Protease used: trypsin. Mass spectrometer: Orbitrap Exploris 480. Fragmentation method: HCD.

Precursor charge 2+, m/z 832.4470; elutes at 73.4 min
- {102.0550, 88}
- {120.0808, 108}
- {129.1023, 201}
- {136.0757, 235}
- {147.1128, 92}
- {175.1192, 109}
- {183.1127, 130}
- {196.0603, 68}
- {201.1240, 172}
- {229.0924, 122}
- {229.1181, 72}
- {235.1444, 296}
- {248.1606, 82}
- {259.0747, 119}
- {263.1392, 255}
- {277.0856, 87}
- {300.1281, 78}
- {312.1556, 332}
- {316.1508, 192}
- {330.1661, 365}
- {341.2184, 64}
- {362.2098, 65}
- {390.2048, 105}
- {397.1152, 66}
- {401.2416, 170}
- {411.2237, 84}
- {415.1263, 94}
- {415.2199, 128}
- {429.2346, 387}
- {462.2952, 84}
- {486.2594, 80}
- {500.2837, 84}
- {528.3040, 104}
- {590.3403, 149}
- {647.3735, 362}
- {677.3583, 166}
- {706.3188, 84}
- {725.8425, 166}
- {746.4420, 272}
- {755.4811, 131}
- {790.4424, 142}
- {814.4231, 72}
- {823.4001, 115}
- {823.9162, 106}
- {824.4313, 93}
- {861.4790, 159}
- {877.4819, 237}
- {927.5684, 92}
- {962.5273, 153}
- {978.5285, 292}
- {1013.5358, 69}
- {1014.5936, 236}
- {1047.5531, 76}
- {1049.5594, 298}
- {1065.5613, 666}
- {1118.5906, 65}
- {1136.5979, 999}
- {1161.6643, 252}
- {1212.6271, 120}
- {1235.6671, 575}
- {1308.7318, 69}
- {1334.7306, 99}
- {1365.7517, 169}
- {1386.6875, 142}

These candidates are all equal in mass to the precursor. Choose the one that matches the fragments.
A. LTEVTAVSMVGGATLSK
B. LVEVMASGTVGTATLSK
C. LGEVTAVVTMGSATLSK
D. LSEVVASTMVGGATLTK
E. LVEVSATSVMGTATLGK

D
The b and y ion matches total 2 for A, 2 for B, 1 for C, 15 for D and 7 for E.

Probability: 99%
Assignments: {"147.1128": "y1 +K", "248.1606": "y2 +T", "462.2952": "y4 +TL", "647.3735": "y7 +GGA", "746.4420": "y8 +V", "877.4819": "y9 +M", "978.5285": "y10 +T", "1065.5613": "y11 +S", "1136.5979": "y12 +A", "1235.6671": "y13 +V", "1334.7306": "y14 +V", "201.1240": "b2 +LS", "330.1661": "b3 +E", "429.2346": "b4 +V", "528.3040": "b5 +V", "129.1023": "y1-H2O", "1047.5531": "y11-H2O", "1118.5906": "y12-H2O", "183.1127": "b2-H2O", "312.1556": "b3-H2O", "411.2237": "b4-H2O", "401.2416": "a4", "229.1181": "int(EV)", "316.1508": "int(SEV)", "415.2199": "int(SEVV)", "102.0550": "Imm-E"}
Apparently also in the isolation window: EM[Oxidation]SSYSTALSSLTGGR (2+), giving y1 175.1192, b2 277.0856, y7 677.3583, y8 790.4424, y9 861.4790, y10 962.5273, y11 1049.5594, y12 1212.6271, y14 1386.6875